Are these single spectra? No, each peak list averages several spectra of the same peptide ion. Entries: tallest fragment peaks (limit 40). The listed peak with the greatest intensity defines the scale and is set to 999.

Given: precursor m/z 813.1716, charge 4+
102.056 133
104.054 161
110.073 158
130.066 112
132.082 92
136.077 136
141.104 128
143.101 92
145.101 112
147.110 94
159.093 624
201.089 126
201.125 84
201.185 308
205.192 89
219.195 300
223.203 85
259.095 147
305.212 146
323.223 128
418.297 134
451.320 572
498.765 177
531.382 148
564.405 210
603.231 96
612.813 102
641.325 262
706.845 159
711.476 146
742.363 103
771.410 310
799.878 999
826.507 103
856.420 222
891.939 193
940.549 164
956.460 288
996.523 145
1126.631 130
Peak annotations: 451.32 [y1 +K[iTRAQ8plex]], 564.41 [y2 +L], 711.48 [y3 +F], 826.51 [y4 +D], 940.55 [y5 +N], 1126.63 [y6 +W], 771.41 [b5], 996.52 [b8 +PGA], 498.77 [b8++], 612.81 [b10++ +PM], 641.33 [b11++ +G], 706.85 [b12++ +M], 742.36 [b13++ +A], 799.88 [b14++ +D], 856.42 [b15++ +I], 891.94 [b16++ +A], 956.46 [b17++ +E], 201.09 [internal-AE], 603.23 [internal-PMGMAD], 102.06 [imm. E], 104.05 [imm. M], 110.07 [imm. H], 159.09 [imm. W], 305.21 [tag ion]
Sequence: [iTRAQ8plex]-ANSGHPGAPMGMADIAEVLWNDFLK[iTRAQ8plex] [near certain, 99%]
Modifications: an iTRAQ 8-plex tag on the N-terminus and an iTRAQ 8-plex tag on K25
Molecular formula: C131[13C]14H225N37[15N]2O41S2
Calculated mass: 3248.6572 Da
Bonds covered: 16 of 24
Residues whose order the peaks leave open: A1-H5, P6-A8, P9-M10, V18-L19

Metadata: The sample under study is from Escherichia coli. Fragmentation technique: HCD.